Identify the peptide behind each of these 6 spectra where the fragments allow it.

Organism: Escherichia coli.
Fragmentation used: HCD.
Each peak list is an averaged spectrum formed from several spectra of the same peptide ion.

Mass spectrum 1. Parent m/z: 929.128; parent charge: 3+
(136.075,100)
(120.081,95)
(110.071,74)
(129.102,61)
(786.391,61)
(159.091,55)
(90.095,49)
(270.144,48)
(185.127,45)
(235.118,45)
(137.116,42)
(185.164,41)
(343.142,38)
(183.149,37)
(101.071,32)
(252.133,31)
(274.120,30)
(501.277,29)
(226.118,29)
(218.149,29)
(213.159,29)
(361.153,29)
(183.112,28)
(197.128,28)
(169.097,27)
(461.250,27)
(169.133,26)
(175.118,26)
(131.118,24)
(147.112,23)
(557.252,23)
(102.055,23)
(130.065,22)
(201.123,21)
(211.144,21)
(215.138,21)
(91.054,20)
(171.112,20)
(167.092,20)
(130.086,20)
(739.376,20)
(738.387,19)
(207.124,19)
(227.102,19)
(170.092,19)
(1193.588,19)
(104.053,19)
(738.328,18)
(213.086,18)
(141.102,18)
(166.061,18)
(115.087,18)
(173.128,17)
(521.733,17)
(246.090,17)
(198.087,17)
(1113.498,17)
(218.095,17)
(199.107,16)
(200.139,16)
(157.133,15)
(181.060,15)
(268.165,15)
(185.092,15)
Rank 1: NMIT[+56.0262]GAAQMDGAILVVAATDGPMPQTR
Conf.: 60%
Ion assignments: 101.07 Imm-Q, 104.05 Imm-M, 175.12 y1, 218.10 a2, 246.09 b2, 501.28 y4, 786.39 y7

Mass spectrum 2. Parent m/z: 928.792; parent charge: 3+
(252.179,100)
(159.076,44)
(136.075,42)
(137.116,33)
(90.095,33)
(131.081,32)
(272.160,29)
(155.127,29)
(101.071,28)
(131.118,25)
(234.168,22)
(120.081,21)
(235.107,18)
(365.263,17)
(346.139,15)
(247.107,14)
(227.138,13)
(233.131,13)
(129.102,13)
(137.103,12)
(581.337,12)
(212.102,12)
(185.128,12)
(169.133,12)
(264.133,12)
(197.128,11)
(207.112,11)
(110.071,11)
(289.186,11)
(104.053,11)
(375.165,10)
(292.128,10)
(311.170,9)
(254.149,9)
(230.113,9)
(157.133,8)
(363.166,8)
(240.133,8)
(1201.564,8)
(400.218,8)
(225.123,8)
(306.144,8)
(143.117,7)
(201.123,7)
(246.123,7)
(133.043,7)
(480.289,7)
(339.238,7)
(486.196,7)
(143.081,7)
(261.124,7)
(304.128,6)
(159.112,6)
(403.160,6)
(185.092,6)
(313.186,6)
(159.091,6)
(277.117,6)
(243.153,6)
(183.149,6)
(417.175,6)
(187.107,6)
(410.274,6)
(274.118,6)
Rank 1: SALQYAASVAGLM[+57.0215]ITTEC[+57.0215]M[+57.0215]VTDLPK
Conf.: 45%
Competing matches: SALQYAASVAGLMITTEC[+57.0215]M[+57.0215]VTD[+57.0215]LPK 5%
The fragments leave the site open.
Ion assignments for the leading candidate: 101.07 Imm-Q, 104.05 Imm-M, 129.10 y1-H2O, 131.08 a2, 133.04 Imm-C(cam), 136.08 Imm-Y, 159.08 b2, 212.10 internal AAS-H2O, 227.14 y2-NH3, 230.11 internal AAS, 254.15 b3-H2O, 272.16 b3, 306.14 internal YAA, 313.19 internal ALQ, 339.24 y3-H2O, 363.17 internal QYA, 400.22 b4

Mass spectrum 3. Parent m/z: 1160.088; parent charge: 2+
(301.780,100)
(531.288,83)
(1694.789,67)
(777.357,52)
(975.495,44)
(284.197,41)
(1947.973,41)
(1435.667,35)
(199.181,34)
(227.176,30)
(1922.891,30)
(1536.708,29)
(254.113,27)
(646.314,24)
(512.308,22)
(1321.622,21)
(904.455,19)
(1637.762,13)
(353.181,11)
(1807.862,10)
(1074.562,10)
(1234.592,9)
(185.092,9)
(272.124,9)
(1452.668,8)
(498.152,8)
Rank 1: IIGIDLGTTNSC[+57.0215]VAI[+14.0157]MDGTTPR
Conf.: 99%
Mods: carbamidomethylation on C12 and methylation on I15
Formula: C97H167N27O34S2
Ion assignments: 199.18 a2, 227.18 b2, 284.20 b3, 512.31 b5, 531.29 y5, 646.31 y6, 777.36 y7, 904.46 y8, 975.50 y9, 1074.56 y10, 1234.59 y11, 1321.62 y12, 1435.67 y13, 1536.71 y14, 1637.76 y15, 1694.79 y16, 1807.86 y17, 1922.89 y18

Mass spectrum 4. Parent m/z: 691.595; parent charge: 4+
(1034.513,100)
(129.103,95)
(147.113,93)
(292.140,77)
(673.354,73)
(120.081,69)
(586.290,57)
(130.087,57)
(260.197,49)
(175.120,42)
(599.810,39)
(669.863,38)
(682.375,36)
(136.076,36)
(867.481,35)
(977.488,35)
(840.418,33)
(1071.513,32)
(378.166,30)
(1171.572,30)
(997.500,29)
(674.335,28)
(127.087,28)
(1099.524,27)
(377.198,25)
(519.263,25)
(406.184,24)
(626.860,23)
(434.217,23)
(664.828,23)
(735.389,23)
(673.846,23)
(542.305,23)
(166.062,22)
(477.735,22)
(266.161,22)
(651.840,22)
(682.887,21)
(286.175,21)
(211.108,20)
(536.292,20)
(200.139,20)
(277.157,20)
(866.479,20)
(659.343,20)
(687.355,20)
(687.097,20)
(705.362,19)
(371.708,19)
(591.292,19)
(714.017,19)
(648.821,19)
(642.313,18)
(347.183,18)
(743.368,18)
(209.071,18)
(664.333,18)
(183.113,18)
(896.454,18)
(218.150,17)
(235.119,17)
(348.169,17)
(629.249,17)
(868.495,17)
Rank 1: K[+43.9898]HNLPHNSLNFVFHGGSGSTAQEIK
Conf.: 90%
Mods: carboxylation on K1
Formula: C121H183N37O38
Ion assignments: 120.08 Imm-F, 129.10 y1-H2O, 130.09 y1-NH3, 147.11 y1, 235.12 internal PH, 260.20 y2, 292.14 b2-H2O, 377.20 b6-H2O(2+), 406.18 b3-H2O, 434.22 b7-H2O(2+), 477.74 b8-H2O(2+), 519.26 b4-H2O, 586.29 y12(2+), 591.29 b10-H2O(2+), 664.83 b11-H2O(2+), 687.10 precursor-H2O(4+), 687.36 precursor-H2O(4+) 13C, 896.45 y17(2+), 977.49 y10, 1034.51 y11, 1171.57 y12

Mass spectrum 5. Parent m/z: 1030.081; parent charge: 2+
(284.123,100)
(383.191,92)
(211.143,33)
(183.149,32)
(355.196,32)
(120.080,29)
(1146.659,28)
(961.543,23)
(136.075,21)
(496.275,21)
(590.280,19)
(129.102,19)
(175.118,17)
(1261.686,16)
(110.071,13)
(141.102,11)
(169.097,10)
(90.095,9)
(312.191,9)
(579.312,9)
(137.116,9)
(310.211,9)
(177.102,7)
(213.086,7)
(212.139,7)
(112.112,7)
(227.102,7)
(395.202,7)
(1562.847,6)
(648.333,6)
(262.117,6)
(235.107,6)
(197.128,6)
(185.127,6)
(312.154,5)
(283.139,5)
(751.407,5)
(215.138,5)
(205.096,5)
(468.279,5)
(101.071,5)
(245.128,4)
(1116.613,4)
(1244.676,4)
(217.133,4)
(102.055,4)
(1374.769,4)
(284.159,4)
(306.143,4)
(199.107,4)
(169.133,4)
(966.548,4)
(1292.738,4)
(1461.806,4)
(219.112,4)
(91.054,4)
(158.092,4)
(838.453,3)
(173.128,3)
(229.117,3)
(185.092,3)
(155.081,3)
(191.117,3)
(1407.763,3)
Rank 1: A[+42.0470]GDVITSLNGKPISSFAALR
Conf.: 60%
Ion assignments: 120.08 Imm-F, 158.09 y1-NH3, 175.12 y1, 751.41 y7, 961.54 y9, 1146.66 y11

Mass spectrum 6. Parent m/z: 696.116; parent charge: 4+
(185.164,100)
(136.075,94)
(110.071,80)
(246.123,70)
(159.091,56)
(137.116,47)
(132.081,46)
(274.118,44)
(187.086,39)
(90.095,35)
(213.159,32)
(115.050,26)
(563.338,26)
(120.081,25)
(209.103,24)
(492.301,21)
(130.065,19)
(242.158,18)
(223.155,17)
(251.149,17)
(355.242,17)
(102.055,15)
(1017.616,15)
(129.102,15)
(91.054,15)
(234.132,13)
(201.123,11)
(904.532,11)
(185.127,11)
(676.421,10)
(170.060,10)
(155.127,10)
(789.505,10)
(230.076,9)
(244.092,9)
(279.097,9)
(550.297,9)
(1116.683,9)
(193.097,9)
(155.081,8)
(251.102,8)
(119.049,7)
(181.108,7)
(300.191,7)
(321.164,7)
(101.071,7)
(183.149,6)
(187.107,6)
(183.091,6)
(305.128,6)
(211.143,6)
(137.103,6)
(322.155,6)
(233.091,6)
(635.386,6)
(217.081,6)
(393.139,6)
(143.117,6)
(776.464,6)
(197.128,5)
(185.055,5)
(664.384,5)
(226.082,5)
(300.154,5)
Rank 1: LVSWYDNETGYSNK[+8.0142]VLDLIAHISK[+8.0142]
Conf.: 99%
Mods: a heavy SILAC label on K14 and a heavy SILAC label on K24
Formula: C114[13C]12H193N27[15N]4O39
Ion assignments: 102.06 Imm-E, 110.07 Imm-H, 136.08 Imm-Y, 137.12 y1-H2O, 155.13 y1, 159.09 Imm-W, 181.11 internal AH-CO, 185.13 internal IA, 185.16 a2, 187.11 internal VS, 201.12 internal IS, 209.10 internal AH, 213.16 b2, 223.16 internal HI-CO, 226.08 internal NE-H2O, 230.08 internal DN, 233.09 internal YS-H2O, 242.16 y2, 244.09 internal NE, 246.12 internal SW-CO, 251.10 internal YS, 251.15 internal HI, 274.12 internal SW, 279.10 internal YD, 300.19 b3, 355.24 y3, 393.14 internal YDN, 492.30 y4, 563.34 y5, 676.42 y6, 789.51 y7, 904.53 y8, 1017.62 y9, 1116.68 y10